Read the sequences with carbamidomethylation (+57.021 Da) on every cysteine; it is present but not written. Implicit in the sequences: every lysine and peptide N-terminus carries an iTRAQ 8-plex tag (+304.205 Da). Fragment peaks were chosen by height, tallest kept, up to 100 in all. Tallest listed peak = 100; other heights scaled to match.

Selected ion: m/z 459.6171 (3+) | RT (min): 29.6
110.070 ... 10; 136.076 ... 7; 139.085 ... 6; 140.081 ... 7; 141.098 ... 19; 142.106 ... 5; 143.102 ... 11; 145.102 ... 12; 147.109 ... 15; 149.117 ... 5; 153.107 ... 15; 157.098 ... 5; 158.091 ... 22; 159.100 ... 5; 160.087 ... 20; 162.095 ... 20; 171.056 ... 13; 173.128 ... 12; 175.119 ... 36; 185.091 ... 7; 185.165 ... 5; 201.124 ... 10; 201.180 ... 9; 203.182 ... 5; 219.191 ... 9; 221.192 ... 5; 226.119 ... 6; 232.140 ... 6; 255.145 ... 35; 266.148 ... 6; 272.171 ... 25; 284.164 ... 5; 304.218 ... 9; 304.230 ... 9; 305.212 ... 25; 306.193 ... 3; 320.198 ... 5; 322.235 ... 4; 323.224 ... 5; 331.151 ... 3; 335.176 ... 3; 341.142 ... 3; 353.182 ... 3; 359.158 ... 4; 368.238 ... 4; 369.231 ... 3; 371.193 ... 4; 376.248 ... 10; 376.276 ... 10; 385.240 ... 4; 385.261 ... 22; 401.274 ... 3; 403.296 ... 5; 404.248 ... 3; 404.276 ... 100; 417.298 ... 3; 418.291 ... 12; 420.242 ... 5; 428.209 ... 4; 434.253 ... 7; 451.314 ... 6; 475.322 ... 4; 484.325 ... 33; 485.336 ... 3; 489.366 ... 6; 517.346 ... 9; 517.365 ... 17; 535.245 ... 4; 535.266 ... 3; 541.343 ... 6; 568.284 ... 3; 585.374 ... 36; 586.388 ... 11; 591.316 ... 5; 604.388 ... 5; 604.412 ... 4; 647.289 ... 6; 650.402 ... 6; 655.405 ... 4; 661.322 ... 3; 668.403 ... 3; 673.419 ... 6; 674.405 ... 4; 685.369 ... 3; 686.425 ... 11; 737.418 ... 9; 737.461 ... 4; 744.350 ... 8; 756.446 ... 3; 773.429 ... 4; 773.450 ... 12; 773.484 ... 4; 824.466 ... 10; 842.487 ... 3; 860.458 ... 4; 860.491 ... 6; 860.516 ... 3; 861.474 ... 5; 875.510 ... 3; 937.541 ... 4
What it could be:
1. VLSSTTVLPR, 0.99
Modified residues: only the fixed ones; Calculated monoisotopic mass: 1375.8342 Da; Precursor mass error: -3.4 ppm; Explained intensity: 47%; Protein: Paralemmin-1 (Palm, Q9Z0P4)
Marked peaks: y1 at 175.119, y2 at 272.171, y3 at 385.261, y4 at 484.325, y5 at 585.374, y6 at 686.425, y7 at 773.450, y8 at 860.491, b1 at 404.276, b2 at 517.365, b3 at 604.388, y1-NH3 at 158.091, y2-NH3 at 255.145, y6-H2O at 668.403, y8-H2O at 842.487, b3-H2O at 586.388, b4-H2O at 673.419, b6-H2O at 875.510, a2 at 489.366, internal LS-CO at 173.128, internal LS at 201.124, intact tag at 305.212

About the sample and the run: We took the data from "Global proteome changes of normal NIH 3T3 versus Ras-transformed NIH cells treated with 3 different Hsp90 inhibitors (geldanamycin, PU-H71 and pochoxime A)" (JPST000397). Derived from Mus musculus. Recorded for this sample: material: cultured fibroblast cells; time: 24 h treatment; medium: DMEM with 10% fetal bovine serum; mixed in run: normal NIH-3T3 and Ras-transformed NIH-3T3 cells treated with vehicle (DMSO), geldanamycin, PU-H71 or pochoxime A. Enzymatic digestion was performed using trypsin. The mass spectrometer was TripleTOF 5600.